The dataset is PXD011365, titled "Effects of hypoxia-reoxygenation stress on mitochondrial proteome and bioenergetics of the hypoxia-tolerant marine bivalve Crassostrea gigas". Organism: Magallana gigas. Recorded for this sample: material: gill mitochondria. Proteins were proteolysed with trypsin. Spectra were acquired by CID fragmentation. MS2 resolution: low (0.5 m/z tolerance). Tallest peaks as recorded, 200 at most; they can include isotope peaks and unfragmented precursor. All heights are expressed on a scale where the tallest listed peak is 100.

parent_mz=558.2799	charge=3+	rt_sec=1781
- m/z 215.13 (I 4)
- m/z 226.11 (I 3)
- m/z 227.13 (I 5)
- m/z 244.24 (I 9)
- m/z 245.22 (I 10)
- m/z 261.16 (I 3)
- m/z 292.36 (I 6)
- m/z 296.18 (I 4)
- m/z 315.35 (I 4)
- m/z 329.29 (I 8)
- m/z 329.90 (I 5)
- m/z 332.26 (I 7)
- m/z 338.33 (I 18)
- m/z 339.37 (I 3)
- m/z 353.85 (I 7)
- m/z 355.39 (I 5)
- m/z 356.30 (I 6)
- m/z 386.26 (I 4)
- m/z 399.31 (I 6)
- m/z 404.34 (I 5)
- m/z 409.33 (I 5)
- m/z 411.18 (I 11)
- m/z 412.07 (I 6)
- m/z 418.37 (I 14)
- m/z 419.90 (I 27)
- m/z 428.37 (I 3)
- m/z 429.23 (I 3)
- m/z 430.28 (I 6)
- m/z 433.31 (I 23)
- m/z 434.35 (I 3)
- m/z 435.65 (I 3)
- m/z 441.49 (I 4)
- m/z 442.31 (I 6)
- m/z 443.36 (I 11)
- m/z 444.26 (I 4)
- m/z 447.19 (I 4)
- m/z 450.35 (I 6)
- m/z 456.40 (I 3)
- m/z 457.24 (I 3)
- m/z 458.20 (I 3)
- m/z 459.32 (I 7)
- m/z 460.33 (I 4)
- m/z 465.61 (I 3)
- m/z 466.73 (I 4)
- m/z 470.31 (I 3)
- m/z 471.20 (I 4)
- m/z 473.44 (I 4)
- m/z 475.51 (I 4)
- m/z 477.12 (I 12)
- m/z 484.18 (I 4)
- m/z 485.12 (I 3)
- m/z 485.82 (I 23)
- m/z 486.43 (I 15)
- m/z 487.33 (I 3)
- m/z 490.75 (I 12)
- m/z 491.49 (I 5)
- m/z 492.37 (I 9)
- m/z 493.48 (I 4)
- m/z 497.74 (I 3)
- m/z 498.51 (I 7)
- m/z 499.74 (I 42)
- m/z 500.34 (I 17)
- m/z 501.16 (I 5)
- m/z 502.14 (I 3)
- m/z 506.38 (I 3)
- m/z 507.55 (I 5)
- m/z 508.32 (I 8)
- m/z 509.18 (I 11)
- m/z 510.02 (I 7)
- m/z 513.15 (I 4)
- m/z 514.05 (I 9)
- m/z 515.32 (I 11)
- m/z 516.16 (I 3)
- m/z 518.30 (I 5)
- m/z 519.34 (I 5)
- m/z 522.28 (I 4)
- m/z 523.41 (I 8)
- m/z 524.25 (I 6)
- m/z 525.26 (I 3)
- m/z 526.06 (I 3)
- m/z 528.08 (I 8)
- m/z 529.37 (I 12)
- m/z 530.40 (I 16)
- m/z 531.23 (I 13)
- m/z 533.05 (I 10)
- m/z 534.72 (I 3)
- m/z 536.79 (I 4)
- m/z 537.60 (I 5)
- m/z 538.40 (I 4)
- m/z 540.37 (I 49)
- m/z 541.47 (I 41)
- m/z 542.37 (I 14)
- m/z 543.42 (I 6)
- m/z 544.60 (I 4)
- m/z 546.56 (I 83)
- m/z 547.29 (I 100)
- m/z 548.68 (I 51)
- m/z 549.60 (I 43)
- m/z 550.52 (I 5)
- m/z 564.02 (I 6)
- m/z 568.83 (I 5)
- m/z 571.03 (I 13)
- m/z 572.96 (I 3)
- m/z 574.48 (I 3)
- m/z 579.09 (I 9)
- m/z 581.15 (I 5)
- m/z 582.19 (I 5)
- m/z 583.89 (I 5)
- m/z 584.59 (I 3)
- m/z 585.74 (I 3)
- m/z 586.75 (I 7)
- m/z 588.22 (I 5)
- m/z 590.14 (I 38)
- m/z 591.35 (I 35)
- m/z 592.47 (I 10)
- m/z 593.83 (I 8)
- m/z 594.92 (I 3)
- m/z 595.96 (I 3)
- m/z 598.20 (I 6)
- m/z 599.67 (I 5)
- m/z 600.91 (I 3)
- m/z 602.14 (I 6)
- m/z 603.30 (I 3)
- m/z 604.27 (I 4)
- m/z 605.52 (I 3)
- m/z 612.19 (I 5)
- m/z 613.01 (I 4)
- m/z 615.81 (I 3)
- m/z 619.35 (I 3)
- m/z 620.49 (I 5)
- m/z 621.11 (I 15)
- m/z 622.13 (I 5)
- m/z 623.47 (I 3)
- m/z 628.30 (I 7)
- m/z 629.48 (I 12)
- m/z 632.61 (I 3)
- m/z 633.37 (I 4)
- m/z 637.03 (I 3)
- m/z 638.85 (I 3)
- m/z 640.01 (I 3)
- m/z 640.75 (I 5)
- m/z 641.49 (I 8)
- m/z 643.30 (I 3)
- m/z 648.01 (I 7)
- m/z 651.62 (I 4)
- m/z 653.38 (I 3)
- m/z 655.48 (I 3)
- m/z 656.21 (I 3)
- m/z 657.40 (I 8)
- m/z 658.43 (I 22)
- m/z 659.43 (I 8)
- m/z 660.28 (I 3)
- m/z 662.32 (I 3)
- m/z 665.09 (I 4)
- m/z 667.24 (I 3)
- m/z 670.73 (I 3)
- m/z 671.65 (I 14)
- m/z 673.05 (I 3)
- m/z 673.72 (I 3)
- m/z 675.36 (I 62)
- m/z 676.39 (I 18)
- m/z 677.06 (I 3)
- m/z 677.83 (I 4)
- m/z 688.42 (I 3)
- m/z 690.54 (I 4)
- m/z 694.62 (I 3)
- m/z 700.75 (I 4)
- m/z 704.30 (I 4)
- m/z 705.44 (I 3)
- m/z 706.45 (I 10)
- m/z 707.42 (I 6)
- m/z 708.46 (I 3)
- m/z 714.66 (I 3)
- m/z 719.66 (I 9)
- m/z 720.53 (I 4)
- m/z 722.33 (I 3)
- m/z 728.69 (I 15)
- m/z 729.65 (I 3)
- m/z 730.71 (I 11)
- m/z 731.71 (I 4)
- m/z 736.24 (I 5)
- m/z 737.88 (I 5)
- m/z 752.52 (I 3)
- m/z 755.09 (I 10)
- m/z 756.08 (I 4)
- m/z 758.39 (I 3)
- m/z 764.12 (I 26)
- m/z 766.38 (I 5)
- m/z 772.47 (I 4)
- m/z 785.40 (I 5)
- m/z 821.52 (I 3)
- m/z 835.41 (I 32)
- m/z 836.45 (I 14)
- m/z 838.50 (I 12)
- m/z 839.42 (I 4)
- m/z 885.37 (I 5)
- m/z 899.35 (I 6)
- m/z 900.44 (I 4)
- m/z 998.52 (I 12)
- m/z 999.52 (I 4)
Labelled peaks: y4 (433.31) | y5 +N (547.29) | y6 +Q (675.36) | y6++ (338.33) | y7 +Y (838.50) | y7++ (419.90) | b5 (492.37) | b7 +VD (706.45) | b8 +E (835.41) | b8++ (418.37) | b9 +Y (998.52) | b9++ (499.74) | b11++ +QN (621.11) | b12++ +T (671.65) | b13++ +N (728.69) | b9-H2O++ (490.75) | b14++ or y13-H2O++ (764.12) | y4 13C (434.35) | b5 13C (493.48) | y6 13C (676.39) | b7 13C (707.42) | b8 13C (836.45) | y7 13C (839.42) | b9 13C (999.52)
Peptide call: AGHIIVDEYQNTNAK (secure)
Mods: none | Molecular formula: C72H113N21O25 | Calculated mass: 1671.8216 Da | Error: -2.3 ppm | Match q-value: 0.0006 | Precursor neutral mass: 1671.818 Da